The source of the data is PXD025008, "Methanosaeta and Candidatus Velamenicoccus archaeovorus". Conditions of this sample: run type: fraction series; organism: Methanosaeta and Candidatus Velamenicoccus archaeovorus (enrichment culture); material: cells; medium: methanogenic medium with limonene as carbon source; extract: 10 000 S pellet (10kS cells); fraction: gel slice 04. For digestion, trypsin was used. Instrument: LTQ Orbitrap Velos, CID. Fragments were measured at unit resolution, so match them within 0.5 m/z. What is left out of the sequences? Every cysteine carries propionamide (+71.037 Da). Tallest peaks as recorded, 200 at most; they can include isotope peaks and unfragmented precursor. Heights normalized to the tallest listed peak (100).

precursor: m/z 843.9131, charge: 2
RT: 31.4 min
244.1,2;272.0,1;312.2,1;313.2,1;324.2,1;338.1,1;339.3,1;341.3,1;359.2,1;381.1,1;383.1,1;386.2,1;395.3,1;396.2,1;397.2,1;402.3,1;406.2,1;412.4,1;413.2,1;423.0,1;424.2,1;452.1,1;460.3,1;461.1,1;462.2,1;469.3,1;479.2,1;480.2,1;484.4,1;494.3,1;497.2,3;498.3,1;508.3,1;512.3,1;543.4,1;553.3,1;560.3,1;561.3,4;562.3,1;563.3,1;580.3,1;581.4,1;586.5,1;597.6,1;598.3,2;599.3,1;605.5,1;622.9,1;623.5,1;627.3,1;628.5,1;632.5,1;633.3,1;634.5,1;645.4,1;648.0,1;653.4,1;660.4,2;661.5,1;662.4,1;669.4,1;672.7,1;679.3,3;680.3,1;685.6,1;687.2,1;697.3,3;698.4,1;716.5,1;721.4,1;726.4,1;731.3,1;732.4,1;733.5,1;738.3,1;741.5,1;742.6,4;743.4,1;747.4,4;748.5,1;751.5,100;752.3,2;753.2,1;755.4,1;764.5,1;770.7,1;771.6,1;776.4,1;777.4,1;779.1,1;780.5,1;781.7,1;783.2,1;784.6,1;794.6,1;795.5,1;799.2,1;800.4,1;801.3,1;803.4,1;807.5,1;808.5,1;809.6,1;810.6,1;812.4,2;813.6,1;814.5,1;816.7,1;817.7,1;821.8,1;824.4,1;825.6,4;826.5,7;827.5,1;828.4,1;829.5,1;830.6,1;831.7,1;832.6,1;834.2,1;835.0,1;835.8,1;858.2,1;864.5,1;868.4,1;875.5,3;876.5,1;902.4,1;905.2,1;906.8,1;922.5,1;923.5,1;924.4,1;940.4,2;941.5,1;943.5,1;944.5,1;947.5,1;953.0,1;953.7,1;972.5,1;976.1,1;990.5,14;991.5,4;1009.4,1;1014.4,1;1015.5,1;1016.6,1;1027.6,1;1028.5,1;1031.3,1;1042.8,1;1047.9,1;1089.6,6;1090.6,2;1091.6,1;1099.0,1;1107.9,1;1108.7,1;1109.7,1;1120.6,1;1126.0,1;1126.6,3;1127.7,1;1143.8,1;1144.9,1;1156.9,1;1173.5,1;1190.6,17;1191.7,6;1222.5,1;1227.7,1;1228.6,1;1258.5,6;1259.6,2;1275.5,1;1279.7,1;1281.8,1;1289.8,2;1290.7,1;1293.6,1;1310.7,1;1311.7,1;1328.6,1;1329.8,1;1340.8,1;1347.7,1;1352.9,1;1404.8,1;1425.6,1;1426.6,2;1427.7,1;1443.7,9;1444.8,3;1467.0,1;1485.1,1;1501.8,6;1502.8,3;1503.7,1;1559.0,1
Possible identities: {"GQPDVTVDQSVTTDPK": "99%"}
Monoisotopic mass: 1685.8108 Da
Precursor error: +0.5 ppm
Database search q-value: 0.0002
Order taken from the database: G1-Q2, P3-D4, T12-D14, P15-K16
Peak identities: 751.5 y14²⁺; 1190.6 y11; 990.5 y9; 1443.7 b14; 1501.8 y14; 1089.6 y10; 1191.7 y11 isotope; 742.6 y14-H2O²⁺; 561.3 y5; 747.4 y7; 991.5 y9 isotope; 497.2 b5; 1444.8 b14 isotope; 697.3 b7; 1126.6 b11; 875.5 y8; 679.3 b7-H2O; 1502.8 y14 isotope; 1090.6 y10 isotope; 660.4 y6; 1289.8 y12; 876.5 y8 isotope; 1290.7 y12 isotope; 680.3 b7-H2O isotope; 748.5 y7 isotope; 1127.7 b11 isotope; 698.4 b7 isotope; 562.3 y5 isotope; 661.5 y6 isotope; 498.3 b5 isotope